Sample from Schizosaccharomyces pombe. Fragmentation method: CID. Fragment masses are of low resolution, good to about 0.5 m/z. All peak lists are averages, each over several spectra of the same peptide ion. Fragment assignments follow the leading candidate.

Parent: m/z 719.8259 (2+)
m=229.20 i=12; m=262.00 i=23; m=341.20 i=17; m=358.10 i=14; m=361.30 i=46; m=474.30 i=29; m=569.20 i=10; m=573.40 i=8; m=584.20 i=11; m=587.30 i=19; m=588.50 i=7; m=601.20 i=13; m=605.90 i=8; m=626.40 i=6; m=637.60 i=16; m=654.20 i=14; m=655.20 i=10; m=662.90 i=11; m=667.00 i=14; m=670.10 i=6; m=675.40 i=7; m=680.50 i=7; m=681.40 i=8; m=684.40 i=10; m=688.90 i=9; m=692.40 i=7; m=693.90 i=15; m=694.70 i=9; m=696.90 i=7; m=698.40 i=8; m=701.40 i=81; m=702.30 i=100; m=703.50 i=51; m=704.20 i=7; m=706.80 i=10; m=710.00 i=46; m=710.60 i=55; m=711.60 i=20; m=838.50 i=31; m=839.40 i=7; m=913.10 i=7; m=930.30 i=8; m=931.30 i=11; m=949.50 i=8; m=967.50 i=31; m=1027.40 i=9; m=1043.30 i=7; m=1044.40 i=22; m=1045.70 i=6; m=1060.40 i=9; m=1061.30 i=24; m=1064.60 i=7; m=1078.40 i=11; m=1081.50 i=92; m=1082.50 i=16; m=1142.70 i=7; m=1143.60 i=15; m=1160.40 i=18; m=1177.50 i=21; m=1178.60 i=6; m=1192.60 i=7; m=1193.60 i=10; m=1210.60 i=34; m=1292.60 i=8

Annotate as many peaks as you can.
229.20,b2
341.20,b3-NH3
358.10,b3
361.30,y3
474.30,y4
584.20,b5-NH3
601.20,b5
605.90,y10²⁺
662.90,y11²⁺
710.60,prec-H2O²⁺
838.50,y7
839.40,y7 M+1
949.50,y8-H2O
967.50,y8
1060.40,b9-H2O
1064.60,y9-NH3
1078.40,b9
1081.50,y9
1082.50,y9 M+1
1177.50,b10
1178.60,b10 M+1
1192.60,y10-H2O
1193.60,y10-NH3
1210.60,y10
1292.60,b11

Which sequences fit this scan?
NNENENSYIVDK - confident

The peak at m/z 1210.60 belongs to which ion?
What appears at m/z 1210.60 is y10, namely the last 10 residues (ENENSYIVDK), charge 1+.